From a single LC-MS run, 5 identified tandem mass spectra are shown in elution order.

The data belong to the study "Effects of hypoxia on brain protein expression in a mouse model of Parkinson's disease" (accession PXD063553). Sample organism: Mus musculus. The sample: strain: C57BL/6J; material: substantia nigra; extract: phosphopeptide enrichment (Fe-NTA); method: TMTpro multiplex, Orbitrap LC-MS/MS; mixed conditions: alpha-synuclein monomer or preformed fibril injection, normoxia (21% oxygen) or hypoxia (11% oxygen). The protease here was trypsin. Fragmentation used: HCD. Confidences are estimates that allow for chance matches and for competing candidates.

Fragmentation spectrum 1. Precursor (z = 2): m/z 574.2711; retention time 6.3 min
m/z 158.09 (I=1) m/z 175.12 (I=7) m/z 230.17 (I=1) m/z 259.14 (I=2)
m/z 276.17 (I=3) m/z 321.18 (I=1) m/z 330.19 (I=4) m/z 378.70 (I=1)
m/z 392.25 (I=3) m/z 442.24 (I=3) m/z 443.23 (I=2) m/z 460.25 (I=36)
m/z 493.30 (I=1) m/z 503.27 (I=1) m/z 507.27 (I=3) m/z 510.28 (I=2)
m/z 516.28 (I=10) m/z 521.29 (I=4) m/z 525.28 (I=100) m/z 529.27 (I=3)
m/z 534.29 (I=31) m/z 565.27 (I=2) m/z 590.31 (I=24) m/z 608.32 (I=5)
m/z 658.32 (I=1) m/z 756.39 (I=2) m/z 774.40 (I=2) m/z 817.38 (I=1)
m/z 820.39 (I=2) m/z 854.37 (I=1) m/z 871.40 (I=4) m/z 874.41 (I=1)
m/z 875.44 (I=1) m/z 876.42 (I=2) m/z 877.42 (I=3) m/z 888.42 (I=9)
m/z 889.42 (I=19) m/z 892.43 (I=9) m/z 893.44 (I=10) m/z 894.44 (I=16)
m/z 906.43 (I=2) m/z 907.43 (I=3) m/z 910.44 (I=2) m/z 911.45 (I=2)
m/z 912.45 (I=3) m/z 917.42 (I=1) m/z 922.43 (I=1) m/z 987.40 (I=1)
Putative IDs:
1. (tmtpro)-SES(ph)PSTR | confident, 99%
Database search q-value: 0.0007; Observed mass: 1146.528 Da
Assigned peaks:
158.09	y(1)-NH3
175.12	y(1)
259.14	y(2)-NH3
276.17	y(2)
392.25	b(1)
442.24	y(4)-H2O
443.23	y(4)-NH3
460.25	y(4)
493.30	a(2)
521.29	b(2)
525.28	precursor-H3PO4++
529.27	y(5)-H3PO4
565.27	precursor-H2O++
590.31	b(3)-H3PO4
658.32	y(6)-H3PO4
774.40	b(5)-H3PO4
854.37	b(5)-H2O
875.44	b(6)-H3PO4

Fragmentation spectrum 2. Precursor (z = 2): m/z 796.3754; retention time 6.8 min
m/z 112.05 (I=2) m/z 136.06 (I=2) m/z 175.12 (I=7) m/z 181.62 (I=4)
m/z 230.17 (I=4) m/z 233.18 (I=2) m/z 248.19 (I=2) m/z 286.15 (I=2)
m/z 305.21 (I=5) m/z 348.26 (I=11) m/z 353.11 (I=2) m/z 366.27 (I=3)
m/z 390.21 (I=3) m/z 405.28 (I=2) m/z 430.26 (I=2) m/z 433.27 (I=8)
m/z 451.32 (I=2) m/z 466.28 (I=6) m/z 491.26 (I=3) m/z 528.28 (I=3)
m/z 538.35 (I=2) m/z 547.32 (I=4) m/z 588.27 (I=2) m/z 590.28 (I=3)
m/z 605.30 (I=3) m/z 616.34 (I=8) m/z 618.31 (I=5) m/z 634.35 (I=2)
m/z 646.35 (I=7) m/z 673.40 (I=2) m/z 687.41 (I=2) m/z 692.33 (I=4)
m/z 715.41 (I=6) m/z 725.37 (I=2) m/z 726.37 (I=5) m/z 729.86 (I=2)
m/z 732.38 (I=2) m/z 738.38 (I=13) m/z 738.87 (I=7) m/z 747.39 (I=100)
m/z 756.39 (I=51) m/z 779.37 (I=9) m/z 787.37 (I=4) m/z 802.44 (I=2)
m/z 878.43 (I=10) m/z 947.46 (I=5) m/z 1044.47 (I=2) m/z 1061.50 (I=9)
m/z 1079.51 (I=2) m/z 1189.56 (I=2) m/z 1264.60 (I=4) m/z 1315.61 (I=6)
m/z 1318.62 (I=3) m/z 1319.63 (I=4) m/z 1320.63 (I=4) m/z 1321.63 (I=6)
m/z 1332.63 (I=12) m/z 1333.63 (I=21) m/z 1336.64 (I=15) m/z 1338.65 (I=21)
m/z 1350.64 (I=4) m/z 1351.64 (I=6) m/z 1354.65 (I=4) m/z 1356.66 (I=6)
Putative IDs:
1. (tmtpro)-QNS(ph)VSSNTSQR | confident, 99%
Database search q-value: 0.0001; Organism: Mus musculus; Observed mass: 1590.736 Da
Assigned peaks:
175.12	y(1)
286.15	y(2)-NH3
305.21	cleaved tag
390.21	y(3)
405.28	a(1)
433.27	b(1)
491.26	y(4)
547.32	b(2)
588.27	y(5)-NH3
605.30	y(5)
616.34	b(3)-H3PO4
692.33	y(6)
715.41	b(4)-H3PO4
747.39	precursor-H3PO4++
779.37	y(7)
787.37	precursor-H2O++
802.44	b(5)-H3PO4
878.43	y(8)
947.46	y(9)-H3PO4
1061.50	y(10)-H3PO4

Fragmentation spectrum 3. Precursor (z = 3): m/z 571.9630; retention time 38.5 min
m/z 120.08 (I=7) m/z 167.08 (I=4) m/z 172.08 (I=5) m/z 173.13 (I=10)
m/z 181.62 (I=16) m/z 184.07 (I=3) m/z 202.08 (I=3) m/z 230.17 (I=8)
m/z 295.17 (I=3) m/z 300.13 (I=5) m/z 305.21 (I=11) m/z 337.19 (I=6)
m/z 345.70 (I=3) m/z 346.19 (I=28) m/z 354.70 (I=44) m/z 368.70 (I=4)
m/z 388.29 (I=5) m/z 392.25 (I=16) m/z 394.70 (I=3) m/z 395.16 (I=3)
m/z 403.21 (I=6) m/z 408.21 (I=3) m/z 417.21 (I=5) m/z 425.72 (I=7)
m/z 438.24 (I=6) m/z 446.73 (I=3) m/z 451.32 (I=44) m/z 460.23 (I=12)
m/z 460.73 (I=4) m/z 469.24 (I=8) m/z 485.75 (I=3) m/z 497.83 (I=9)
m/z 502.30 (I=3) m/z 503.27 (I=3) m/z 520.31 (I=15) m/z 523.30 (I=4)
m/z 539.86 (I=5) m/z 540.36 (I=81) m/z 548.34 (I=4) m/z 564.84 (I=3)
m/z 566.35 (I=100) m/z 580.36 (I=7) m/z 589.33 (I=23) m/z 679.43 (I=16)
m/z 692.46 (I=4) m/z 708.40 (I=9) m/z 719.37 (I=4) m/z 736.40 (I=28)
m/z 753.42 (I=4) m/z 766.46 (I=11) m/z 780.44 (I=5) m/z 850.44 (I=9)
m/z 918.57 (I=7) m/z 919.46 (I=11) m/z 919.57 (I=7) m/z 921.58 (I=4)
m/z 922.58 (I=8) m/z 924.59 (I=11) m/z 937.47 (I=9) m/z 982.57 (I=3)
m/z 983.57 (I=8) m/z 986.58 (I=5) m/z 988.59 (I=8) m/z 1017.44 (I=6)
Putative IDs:
1. (tmtpro)-SQS(ph)FNSIDK(tmtpro) | confident, 99%
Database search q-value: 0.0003; Organism: Mus musculus; Observed mass: 1712.867 Da
Assigned peaks:
120.08	imm(F)
184.07	internal-NS-H2O
202.08	internal-NS
305.21	cleaved tag
392.25	b(1)
451.32	y(1)
502.30	b(2)-H2O
520.31	b(2)
548.34	y(2)-H2O
566.35	y(2)
589.33	b(3)-H3PO4
679.43	y(3)
736.40	b(4)-H3PO4
766.46	y(4)
850.44	b(5)-H3PO4
937.47	b(6)-H3PO4
1017.44	b(6)-H2O

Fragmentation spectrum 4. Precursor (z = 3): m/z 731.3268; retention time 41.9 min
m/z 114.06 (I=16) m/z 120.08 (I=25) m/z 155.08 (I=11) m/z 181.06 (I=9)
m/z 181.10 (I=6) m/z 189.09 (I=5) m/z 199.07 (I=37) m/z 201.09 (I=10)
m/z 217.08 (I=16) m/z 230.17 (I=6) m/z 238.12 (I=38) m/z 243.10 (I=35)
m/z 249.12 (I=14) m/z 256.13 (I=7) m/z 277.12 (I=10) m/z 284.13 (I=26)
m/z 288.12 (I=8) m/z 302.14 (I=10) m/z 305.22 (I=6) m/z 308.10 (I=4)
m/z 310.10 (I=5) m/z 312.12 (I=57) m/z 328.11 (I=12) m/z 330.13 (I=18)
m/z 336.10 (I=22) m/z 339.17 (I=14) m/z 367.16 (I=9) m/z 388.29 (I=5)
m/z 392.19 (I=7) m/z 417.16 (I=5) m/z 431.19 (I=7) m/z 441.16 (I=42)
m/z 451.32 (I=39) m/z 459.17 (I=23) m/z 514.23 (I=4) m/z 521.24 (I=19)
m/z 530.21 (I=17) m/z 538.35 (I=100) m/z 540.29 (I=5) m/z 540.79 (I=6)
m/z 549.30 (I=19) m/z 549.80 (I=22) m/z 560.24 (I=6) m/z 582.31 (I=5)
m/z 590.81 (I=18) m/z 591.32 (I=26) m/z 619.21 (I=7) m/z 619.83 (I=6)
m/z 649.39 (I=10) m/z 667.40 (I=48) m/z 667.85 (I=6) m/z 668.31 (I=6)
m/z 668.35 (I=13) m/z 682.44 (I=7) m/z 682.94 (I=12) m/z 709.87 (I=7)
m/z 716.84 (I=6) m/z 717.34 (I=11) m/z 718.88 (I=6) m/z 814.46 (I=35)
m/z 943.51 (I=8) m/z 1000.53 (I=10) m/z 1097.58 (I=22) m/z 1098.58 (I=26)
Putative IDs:
1. (ac)-AESEAETPGT(ph)PGEFESK(tmtpro) | confident, 99%
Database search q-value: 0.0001; Organism: Mus musculus; Observed mass: 2190.959 Da
Assigned peaks:
114.06	b(1)
120.08	imm(F)
155.08	internal-PG
189.09	internal-ES-CO
199.07	internal-ES-H2O
201.09	internal-EA
217.08	internal-ES
238.12	internal-TPG-H2O
243.10	b(2)
249.12	internal-EF-CO
256.13	internal-TPG
277.12	internal-EF
284.13	internal-PGE
288.12	internal-SEA
302.14	a(3)
305.22	cleaved tag
312.12	b(3)-H2O
330.13	b(3)
336.10	internal-PGT(ph)
417.16	internal-ESEA
431.19	internal-PGEF
441.16	b(4)-H2O
451.32	y(1)
459.17	b(4)
530.21	b(5)
538.35	y(2)
540.29	y(7)-H2O++
540.79	y(7)-H2O++ iso1
549.30	y(7)++
549.80	y(7)++ iso1
560.24	internal-PGEFE
590.81	y(8)-H3PO4++
619.21	internal-PGT(ph)PGE
649.39	y(3)-H2O
667.40	y(3)
667.85	y(10)-H3PO4++
716.84	y(10)++
814.46	y(4)
943.51	y(5)
1000.53	y(6)
1097.58	y(7)
1098.58	y(7) iso1

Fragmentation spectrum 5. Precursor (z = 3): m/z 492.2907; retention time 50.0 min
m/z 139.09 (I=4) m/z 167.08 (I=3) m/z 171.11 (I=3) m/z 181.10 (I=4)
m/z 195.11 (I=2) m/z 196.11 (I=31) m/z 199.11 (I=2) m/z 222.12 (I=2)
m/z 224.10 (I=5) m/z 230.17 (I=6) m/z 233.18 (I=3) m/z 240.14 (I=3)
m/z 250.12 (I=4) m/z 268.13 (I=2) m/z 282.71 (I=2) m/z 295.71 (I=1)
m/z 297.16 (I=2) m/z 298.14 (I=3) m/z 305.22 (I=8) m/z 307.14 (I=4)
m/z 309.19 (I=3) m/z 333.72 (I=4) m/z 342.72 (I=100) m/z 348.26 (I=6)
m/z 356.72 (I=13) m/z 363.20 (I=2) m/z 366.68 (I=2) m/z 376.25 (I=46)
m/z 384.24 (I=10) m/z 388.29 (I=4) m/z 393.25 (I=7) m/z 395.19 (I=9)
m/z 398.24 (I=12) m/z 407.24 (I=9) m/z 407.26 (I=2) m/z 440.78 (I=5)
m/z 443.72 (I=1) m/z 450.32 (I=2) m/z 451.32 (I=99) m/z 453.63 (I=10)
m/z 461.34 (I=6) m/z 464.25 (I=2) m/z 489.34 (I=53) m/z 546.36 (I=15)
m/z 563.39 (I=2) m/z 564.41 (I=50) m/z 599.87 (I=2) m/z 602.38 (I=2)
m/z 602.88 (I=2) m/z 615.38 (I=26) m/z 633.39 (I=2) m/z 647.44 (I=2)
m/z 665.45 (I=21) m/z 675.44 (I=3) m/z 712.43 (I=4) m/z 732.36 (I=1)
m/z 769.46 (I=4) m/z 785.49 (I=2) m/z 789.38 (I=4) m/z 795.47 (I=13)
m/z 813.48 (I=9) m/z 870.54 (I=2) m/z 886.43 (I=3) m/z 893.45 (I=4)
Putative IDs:
1. (tmtpro)-ALGS(ph)PTLK(tmtpro) | confident, 99%
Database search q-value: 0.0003; Organism: Mus musculus; Observed mass: 1473.850 Da
Assigned peaks:
171.11	internal-LG
181.10	internal-PT-H2O
199.11	internal-PT
282.71	y(2)++
305.22	cleaved tag
348.26	a(1)
376.25	b(1)
451.32	y(1)
461.34	a(2)
489.34	b(2)
546.36	b(3)
564.41	y(2)
615.38	b(4)-H3PO4
647.44	y(3)-H2O
665.45	y(3)
712.43	b(5)-H3PO4
813.48	b(6)-H3PO4
893.45	b(6)-H2O